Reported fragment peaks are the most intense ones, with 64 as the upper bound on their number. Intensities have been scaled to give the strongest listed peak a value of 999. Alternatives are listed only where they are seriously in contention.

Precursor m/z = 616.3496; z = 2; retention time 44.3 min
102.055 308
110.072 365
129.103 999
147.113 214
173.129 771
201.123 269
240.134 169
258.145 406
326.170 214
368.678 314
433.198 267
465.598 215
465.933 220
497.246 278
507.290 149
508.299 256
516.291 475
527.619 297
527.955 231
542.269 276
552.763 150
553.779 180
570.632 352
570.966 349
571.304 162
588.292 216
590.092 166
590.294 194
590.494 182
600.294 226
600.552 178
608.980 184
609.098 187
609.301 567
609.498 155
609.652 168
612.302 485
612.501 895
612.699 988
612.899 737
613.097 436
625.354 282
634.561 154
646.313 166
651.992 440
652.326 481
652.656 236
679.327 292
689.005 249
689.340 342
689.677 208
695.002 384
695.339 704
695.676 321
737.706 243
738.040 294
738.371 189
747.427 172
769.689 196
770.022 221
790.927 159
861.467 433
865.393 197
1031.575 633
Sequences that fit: {"SLGLNTEKIEK": 0.99}
Formula: C53H94N14O19 | Precursor error: +2.2 ppm | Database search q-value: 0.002 | Observed mass: 1230.685 Da | Order not shown by the fragments: S1-L2, T6-E10
Fragment annotation: [(129.103, "y1-H2O"), (173.129, "a2"), (1031.575, "y9"), (516.291, "y9 2+"), (861.467, "y7"), (258.145, "b3"), (102.055, "Imm-E"), (201.123, "b2"), (147.113, "y1"), (747.427, "y6"), (240.134, "b3-H2O"), (507.290, "y9-H2O 2+")]

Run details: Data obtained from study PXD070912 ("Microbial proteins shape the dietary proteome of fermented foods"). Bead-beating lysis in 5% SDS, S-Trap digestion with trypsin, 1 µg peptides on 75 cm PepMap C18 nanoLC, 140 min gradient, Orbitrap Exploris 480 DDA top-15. Sample conditions: material: tempeh; extract: SDS lysate, S-Trap tryptic peptides. The digestion used trypsin. Recorded with HCD fragmentation (instrument: Orbitrap Exploris 480).